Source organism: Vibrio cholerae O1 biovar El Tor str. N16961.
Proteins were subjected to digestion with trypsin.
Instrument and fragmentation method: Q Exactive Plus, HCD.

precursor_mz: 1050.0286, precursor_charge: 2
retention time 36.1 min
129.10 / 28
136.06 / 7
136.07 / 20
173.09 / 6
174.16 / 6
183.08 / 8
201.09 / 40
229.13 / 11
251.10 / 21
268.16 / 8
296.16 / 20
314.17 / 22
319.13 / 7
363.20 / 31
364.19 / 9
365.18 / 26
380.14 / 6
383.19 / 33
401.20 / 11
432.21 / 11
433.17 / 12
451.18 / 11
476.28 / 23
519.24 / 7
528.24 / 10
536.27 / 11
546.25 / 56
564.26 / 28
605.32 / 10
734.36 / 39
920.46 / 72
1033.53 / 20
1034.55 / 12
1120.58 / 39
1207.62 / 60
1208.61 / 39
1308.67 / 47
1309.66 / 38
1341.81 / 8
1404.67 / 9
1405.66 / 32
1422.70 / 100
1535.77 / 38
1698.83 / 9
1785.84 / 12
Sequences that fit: {"EAISYINTSSLSVEEISTR": 0.99}
Mods: none
Elemental formula: C89H147N23O35
Precursor mass error: -0.2 ppm
Source protein: Putative phosphoenolpyruvate synthase regulatory protein (VC_A0986, Q9KKW4)
Location: 247-265
Protein's organism: Vibrio cholerae
Residues the ladder does not order: E1-A2, S12-V13, S17-R19
Ion assignments: y3 at 363.20; y4 at 476.28; y5 at 605.32; y6 at 734.36; y8 at 920.46; y9 at 1033.53; y10 at 1120.58; y11 at 1207.62; y12 at 1308.67; y13 at 1422.70; y14 at 1535.77; y15 at 1698.83; b2 at 201.09; b3 at 314.17; b4 at 401.20; b5 at 564.26; y13-H2O at 1404.67; y13-NH3 at 1405.66; b2-H2O at 183.08; b3-H2O at 296.16; b4-H2O at 383.19; b5-H2O at 546.25; a2 at 173.09; a5 at 536.27; SY internal at 251.10; ISY internal at 364.19; immonium Y at 136.07